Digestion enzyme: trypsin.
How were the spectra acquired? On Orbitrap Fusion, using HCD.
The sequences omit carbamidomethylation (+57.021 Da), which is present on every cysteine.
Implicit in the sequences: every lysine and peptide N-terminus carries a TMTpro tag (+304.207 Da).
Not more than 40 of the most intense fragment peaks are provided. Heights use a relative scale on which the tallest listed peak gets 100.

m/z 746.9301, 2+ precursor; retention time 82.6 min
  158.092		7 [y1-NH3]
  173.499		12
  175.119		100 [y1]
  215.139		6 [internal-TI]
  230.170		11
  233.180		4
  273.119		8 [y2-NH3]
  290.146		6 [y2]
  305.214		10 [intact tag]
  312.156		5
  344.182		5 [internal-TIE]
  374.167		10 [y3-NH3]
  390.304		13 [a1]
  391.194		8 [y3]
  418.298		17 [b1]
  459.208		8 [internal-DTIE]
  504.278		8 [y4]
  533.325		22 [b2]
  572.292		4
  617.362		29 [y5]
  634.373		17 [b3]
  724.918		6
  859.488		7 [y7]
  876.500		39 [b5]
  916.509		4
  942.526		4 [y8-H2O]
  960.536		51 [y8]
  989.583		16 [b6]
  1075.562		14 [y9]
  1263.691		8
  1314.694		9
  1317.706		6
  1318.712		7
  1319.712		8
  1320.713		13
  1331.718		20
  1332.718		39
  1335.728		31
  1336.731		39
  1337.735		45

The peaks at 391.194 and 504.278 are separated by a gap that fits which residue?
gap=113.084; residue=leucine or isoleucine (L/I); residue mass=113.084

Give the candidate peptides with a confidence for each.
IDTIEIITDR, probability 99%

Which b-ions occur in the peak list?
b1, b2, b3, b5 and b6.

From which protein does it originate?
Heterogeneous nuclear ribonucleoproteins A2/B1 (Hnrnpa2b1, A7VJC2), residues 138 to 147.

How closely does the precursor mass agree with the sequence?
The calculated m/z comes out at 746.9307, for an error of -0.8 ppm.

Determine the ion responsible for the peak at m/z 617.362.
The peak at m/z 617.362 belongs to y5, i.e. the last 5 residues (IITDR), charge 1+.